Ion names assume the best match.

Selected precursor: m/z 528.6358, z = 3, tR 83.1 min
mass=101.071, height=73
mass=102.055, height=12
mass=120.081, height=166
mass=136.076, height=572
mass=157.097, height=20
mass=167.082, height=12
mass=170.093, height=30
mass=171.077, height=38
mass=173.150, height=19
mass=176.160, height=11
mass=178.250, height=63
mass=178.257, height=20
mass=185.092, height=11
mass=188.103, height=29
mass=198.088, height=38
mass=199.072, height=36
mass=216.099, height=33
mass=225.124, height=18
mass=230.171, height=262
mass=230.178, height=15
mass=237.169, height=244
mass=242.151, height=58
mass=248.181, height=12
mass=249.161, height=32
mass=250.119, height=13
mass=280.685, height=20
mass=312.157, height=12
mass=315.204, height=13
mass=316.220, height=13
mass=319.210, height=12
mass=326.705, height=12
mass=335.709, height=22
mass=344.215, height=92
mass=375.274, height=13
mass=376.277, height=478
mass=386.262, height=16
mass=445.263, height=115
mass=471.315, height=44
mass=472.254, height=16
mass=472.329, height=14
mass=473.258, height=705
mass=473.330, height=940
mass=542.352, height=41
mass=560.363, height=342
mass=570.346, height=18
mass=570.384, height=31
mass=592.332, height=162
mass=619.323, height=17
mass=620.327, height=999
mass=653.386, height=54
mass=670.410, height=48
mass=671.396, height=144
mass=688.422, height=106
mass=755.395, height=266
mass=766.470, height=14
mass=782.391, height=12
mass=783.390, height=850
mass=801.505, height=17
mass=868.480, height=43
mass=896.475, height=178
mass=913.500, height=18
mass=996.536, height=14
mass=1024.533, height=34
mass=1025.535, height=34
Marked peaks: b3 620.33; y2 473.33; b4 783.39; b2 473.26; immonium Y 136.08; y1 376.28; y3 560.36; a4 755.40; whole tag 230.17; y2^2 237.17; b5 896.48; immonium F 120.08; a3 592.33; y4-NH3 671.40; a2 445.26; y4 688.42; b1 344.22; immonium Q 101.07; int(LQ) 242.15; y4-H2O 670.41; a5 868.48; y3-H2O 542.35; int(QS-H2O) 198.09; b6 1024.53; b6 M+1 1025.54; int(QS) 216.10; int(QS-CO) 188.10; y4-H2O^2 335.71; y3^2 280.69; int(SP-CO) 157.10; y5 801.51; a6 996.54; a1 316.22; immonium E 102.06; int(SP-H2O) 167.08; int(SP) 185.09
Match: [+229.1629]-NEFYLQSPK[+229.1629]
Posterior probability: 0.99
Mods: a TMT 6/10/11-plex tag on the N-terminus and a TMT 6/10/11-plex tag on K9
Calculated mass: 1582.8761 Da
Precursor mass error: +6.0 ppm
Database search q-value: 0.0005
From protein: Extracellular solute-binding protein family 5 (Dhaf_3016, B8FZX8)
Protein positions: 516-524
Measured neutral mass: 1582.886 Da
Specificity: one end was not made by the enzyme
Residues whose order the peaks leave open: none

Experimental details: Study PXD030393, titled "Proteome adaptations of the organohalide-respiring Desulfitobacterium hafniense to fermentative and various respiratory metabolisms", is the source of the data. Taxon: Desulfitobacterium hafniense DCB-2. Experimental condition: strain: DCB-2; material: cells; extract: OFF-Gel peptide fraction; fraction: 03. Digestion was done with trypsin. Fragment spectra were generated by HCD and measured on Orbitrap Fusion Lumos.